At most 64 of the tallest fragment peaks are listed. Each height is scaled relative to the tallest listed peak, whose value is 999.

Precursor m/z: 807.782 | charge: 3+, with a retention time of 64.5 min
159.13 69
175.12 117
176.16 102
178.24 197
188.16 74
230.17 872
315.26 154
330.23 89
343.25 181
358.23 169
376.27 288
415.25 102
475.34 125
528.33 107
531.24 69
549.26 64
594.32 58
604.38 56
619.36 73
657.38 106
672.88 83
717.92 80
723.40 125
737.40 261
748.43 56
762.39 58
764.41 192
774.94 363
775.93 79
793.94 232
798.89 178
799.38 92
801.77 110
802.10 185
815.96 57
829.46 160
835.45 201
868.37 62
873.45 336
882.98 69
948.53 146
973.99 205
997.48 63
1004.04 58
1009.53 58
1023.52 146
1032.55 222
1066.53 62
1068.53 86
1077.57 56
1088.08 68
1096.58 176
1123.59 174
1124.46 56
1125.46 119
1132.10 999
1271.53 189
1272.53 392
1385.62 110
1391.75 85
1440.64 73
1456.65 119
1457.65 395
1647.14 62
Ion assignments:
  376.27 y(1) +K(tmt)
  475.34 y(2) +V
  604.38 y(3) +E
  764.41 y(4) +C(cam)
  835.45 y(5) +A
  948.53 y(6) +L
  1077.57 y(7) +E
  717.92 y(8) 2+ +K(tmt)
  774.94 y(9) 2+ +N
  882.98 y(11) 2+ +TD
  1004.04 y(13) 2+ +LE
  1032.55 y(14) 2+ +G
  358.23 b(1) +(tmt)-Q
  415.25 b(2) +G
  528.33 b(3) +L
  657.38 b(4) +E
  873.45 b(6) +TD
  672.88 b(8) 2+ +NK(tmt)
  737.40 b(9) 2+ +E
  793.94 b(10) 2+ +L
  829.46 b(11) 2+ +A
  973.99 b(13) 2+ +C(cam)E
  1023.52 b(14) 2+ +V
  330.23 a(1)
  801.77 precursor-H2O 3+
  802.10 precursor-NH3 3+
  230.17 whole tag
Interpretation: (tmt)-QGLETDNK(tmt)ELAC(cam)EVK(tmt) (prob. 0.99)
Modifications: a TMT 6/10/11-plex tag on the N-terminus, a TMT 6/10/11-plex tag on K8, carbamidomethylation on C12 and a TMT 6/10/11-plex tag on K15
Chemical formula: C95[13C]12H180N23[15N]3O34S
Theoretical neutral mass: 2420.3190 Da
Cleavages seen: 13 of 14
Protein match: Myosin heavy chain 10 (MYH10, A0ABI7Z1Y0)
Location: 1248-1262
Species: Felis catus
Measured neutral mass: 2420.324 Da

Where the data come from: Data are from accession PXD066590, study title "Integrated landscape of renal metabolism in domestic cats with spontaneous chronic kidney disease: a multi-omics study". The origin of the sample is Felis catus. Experimental condition: material: kidney cortex. The protease here was trypsin. These spectra were measured on Orbitrap Fusion Lumos.